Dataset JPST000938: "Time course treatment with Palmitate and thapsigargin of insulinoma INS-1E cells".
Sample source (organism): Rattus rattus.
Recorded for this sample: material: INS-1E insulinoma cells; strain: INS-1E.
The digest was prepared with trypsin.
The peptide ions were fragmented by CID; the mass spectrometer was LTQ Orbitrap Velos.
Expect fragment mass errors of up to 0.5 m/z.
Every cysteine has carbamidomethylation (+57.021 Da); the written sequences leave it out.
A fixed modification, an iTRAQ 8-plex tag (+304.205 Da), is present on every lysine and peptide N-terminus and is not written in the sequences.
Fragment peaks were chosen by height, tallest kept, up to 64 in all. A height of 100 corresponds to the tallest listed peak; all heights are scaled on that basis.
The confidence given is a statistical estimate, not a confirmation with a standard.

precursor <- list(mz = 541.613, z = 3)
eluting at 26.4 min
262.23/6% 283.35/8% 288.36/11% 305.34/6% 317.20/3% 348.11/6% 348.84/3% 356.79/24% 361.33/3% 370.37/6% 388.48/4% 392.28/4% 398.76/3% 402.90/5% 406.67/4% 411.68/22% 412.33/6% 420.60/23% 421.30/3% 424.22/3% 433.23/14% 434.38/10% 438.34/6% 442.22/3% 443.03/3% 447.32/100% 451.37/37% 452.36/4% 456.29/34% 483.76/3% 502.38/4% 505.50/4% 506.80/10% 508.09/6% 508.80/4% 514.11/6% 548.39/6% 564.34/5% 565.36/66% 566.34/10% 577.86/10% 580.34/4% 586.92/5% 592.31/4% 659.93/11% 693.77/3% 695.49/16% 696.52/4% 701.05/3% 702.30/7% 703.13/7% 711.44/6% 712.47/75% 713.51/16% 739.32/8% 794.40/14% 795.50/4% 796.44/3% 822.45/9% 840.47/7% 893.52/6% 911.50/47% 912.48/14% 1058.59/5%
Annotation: b6-H2O(2+) = 447.32; y3 = 712.47; y2 = 565.36; b6 = 911.50; y1 = 451.37; b6(2+) = 456.29; y3(2+) = 356.79; b5(2+) = 420.60; b5-H2O(2+) = 411.68; y3 M+1 = 713.51; y3-NH3 = 695.49; b6 M+1 = 912.48; y2 M+1 = 566.34; b8-H2O(2+) = 577.86; b5-H2O = 822.45; y2(2+) = 283.35; b4 = 739.32; b5 = 840.47; y2-NH3 = 548.39; a3 = 564.34; b7 = 1058.59; b8(2+) = 586.92; y1 M+1 = 452.36; b3 = 592.31; y3-NH3 M+1 = 696.52
Likeliest peptide: DGDM[Oxidation]TAFNK (99%)
Modifications: oxidation on M4; Chemical formula: C55[13C]14H111N17[15N]2O23S; Intensity explained: 72%; Measured neutral mass: 1621.817 Da; Order not fixed by the main ion series: D1-D3